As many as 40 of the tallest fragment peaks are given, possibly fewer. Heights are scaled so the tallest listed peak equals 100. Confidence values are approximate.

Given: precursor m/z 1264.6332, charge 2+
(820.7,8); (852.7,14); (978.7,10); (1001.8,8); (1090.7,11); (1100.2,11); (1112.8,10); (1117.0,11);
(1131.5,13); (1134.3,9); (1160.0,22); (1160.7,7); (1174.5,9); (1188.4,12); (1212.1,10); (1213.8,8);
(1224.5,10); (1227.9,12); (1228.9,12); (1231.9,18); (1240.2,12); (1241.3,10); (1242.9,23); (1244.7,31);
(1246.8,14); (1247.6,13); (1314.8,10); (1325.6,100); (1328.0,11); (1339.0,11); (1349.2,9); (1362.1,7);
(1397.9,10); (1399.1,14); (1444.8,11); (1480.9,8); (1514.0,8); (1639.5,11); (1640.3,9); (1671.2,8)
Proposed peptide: ASTDVESSLLQAVDFIEQGLYSR, 60%
Peak labels: 852.7: y7, 1112.8: y9, 1227.9: y10, 1397.9: y12

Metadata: The material is from Selaginella moellendorffii. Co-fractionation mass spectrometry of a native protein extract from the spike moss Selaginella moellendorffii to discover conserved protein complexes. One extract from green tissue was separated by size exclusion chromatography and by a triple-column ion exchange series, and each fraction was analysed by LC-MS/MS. Conditions of this sample: run type: fraction series; material: green tissue; extract: native protein extract, size exclusion chromatography; fraction: SEC fraction 12. Digest: trypsin. Data acquired on Orbitrap Fusion Lumos. The fragment scans are low resolution (about ±0.5 m/z).